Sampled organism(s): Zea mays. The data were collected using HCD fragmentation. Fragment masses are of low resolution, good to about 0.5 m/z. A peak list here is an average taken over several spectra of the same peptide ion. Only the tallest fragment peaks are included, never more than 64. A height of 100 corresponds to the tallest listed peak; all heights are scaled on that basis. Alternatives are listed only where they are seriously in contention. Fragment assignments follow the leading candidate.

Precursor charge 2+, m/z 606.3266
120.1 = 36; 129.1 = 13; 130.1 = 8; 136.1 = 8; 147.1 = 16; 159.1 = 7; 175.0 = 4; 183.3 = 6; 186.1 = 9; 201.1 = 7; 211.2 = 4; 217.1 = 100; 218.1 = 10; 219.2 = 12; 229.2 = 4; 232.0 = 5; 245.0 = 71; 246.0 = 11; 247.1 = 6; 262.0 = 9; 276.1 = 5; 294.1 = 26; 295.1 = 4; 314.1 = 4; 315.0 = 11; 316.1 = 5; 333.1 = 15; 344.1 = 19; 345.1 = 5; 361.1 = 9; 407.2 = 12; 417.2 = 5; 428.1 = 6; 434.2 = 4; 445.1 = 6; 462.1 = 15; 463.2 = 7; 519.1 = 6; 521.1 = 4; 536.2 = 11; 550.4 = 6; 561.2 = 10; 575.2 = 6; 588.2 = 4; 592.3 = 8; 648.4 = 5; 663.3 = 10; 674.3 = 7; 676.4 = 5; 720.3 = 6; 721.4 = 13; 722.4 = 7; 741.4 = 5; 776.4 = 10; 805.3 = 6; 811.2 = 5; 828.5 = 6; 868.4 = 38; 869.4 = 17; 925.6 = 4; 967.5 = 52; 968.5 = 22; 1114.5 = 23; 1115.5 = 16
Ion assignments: {"120.1": "imm(F)", "147.1": "y1", "217.1": "a2", "245.0": "b2", "276.1": "y2-H2O", "294.1": "y2", "344.1": "b3", "361.1": "y6^2+", "407.2": "y3", "519.1": "y4-NH3", "536.2": "y4", "588.2": "b5-NH3", "676.4": "b6", "721.4": "y6", "722.4": "y6 isotope", "805.3": "b7", "868.4": "y7", "869.4": "y7 isotope", "967.5": "y8", "968.5": "y8 isotope", "1114.5": "y9", "1115.5": "y9 isotope"}
Best match: PFVFNAEIFK, 99%
Modifications: none
Theoretical neutral mass: 1210.6386 Da
Intensity explained: 63%
Bonds covered: 8 of 9
Stretches of unproven order: N5-A6